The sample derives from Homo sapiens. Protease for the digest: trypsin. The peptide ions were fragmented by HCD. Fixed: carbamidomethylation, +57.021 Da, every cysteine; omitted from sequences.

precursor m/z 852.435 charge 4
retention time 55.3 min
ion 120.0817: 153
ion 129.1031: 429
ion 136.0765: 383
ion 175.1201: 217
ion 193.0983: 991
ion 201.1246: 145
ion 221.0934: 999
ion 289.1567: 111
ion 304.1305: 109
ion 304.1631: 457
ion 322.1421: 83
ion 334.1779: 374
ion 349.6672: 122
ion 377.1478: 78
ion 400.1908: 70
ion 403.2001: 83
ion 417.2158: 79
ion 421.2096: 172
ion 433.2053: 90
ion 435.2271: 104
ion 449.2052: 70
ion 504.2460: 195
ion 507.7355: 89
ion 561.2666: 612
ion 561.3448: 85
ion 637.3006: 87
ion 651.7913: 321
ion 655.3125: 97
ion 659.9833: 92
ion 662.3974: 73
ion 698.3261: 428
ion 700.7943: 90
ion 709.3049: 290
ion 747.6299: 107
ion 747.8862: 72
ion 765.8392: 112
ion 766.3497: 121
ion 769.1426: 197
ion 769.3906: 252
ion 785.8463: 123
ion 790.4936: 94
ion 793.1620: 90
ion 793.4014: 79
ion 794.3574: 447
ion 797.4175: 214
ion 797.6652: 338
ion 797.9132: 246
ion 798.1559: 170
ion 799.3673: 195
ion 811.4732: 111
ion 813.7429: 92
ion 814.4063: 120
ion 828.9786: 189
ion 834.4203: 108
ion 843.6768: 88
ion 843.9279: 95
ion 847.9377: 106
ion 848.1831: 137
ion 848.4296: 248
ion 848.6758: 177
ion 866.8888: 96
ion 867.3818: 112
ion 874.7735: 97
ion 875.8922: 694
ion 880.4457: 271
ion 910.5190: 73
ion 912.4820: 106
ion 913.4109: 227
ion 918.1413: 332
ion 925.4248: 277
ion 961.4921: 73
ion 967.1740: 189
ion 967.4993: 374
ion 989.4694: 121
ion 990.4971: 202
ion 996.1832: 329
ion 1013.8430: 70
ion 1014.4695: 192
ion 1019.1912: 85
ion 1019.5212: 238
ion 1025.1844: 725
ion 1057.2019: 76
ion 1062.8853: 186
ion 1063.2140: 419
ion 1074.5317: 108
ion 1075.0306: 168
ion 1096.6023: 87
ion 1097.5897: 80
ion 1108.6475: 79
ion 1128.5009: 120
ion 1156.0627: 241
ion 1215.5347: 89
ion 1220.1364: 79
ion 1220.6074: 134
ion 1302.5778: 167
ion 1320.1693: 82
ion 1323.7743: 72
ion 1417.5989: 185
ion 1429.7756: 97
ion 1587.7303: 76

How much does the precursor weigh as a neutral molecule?
Neutral mass = 4 × (m/z − 1.00728) = 3405.711 Da.

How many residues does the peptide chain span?
31 residues long.

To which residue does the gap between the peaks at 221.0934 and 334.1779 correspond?
Between the peaks lies a gap of 113.0845, matching leucine or isoleucine (L/I), for which the residue mass is 113.0841.

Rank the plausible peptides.
GYLSSFLSLKYGLKVYGIDSSNTNTHGAEER
Estimated confidence: 99%

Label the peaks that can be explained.
- 175.12: y1
- 304.16: y2
- 433.21: y3
- 504.25: y4
- 561.27: y5
- 698.33: y6
- 349.67: y6^2+
- 799.37: y7
- 400.19: y7^2+
- 913.41: y8
- 1014.47: y9
- 507.74: y9^2+
- 1128.50: y10
- 1215.53: y11
- 1302.58: y12
- 651.79: y12^2+
- 1417.60: y13
- 709.30: y13^2+
- 765.84: y14^2+
- 1587.73: y15
- 794.36: y15^2+
- 875.89: y16^2+
- 925.42: y17^2+
- 989.47: y18^2+
- 659.98: y18^3+
- 1074.53: y20^2+
- 1156.06: y21^2+
- 813.74: y22^3+
- 1320.17: y24^2+
- 880.45: y24^3+
- 918.14: y25^3+
- 967.17: y26^3+
- 996.18: y27^3+
- 1025.18: y28^3+
- 769.14: y28^4+
- 1062.89: y29^3+
- 797.42: y29^4+
- 221.09: b2
- 334.18: b3
- 421.21: b4
- 655.31: b6
- 1096.60: b10
- 1429.78: b13
- 828.98: b15^2+
- 910.52: b16^2+
- 700.79: y13-17^2+
- 785.85: y15-17^2+
- 866.89: y16-18^2+
- 867.38: y16-17^2+
- 403.20: b4-18
- 637.30: b6-18
- 193.10: a2
- 847.94: p-18^4+
- 848.18: p-17^4+
- 201.12: LS internal
- 304.13: SSF-18 internal
- 322.14: SSF internal
- 435.23: LSSF internal
- 449.21: YGID internal
- 120.08: immonium F
- 136.08: immonium Y
- 769.39: y28^4+ M+1
- 797.67: y29^4+ M+1
- 797.91: y29^4+ M+2
- 848.43: p-17^4+ M+1
- 848.68: p-17^4+ M+2
- 1063.21: y29^3+ M+1
- 1075.03: y20^2+ M+1